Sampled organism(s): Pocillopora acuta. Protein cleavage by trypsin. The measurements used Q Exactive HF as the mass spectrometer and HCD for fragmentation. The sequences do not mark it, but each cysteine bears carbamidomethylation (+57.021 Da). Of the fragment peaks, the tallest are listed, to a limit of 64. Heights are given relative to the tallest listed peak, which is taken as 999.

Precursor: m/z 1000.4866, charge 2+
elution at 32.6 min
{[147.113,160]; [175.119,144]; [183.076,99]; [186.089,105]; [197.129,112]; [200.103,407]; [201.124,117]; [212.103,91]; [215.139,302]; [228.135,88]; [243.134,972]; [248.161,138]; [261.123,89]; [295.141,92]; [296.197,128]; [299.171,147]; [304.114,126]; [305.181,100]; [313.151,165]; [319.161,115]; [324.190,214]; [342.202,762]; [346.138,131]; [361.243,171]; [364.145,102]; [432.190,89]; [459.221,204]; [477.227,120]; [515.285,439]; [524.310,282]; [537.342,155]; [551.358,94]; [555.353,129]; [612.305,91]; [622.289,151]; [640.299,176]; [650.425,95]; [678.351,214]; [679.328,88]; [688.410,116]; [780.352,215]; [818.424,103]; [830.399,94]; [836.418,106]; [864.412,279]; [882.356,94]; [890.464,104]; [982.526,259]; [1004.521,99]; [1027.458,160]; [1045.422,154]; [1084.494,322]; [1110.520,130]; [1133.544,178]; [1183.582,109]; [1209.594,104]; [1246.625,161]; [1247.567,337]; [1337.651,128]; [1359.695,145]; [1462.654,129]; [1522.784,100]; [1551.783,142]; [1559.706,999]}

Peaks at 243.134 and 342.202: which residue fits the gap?
Spacing 99.068 -> valine (V), residue mass 99.068.

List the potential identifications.
ELVVPSQYGYGEYPVGDK
Conf.: near certain, 99%
Not ruled out: n/a

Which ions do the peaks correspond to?
m/z 1559.706: y14
m/z 243.134: b2
m/z 342.202: b3
m/z 515.285: y5
m/z 1247.567: y11
m/z 1084.494: y10
m/z 215.139: a2
m/z 864.412: y8
m/z 780.352: y14^2
m/z 324.190: b3-18
m/z 678.351: y6
m/z 313.151: int. PSQ
m/z 147.113: y1
m/z 1027.458: y9
m/z 1462.654: y13
m/z 296.197: int. VVP
m/z 319.161: y3
m/z 197.129: int. VP
m/z 295.141: int. PSQ-18
m/z 261.123: int. YP

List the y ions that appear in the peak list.
y1, y3, y5, y6, y8, y9, y10, y11, y13 and y14.

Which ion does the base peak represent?
The ion observed at m/z 1559.706 is y14. It represents the last 14 residues (PSQYGYGEYPVGDK), charge 1+.

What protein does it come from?
peptidylprolyl isomerase (PMEA_00033941, A0AAU9XYN6, Pocillopora meandrina), residues 100 to 117.

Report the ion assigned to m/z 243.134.
At m/z 243.134: b2, corresponding to the first 2 residues (EL), charge 1+.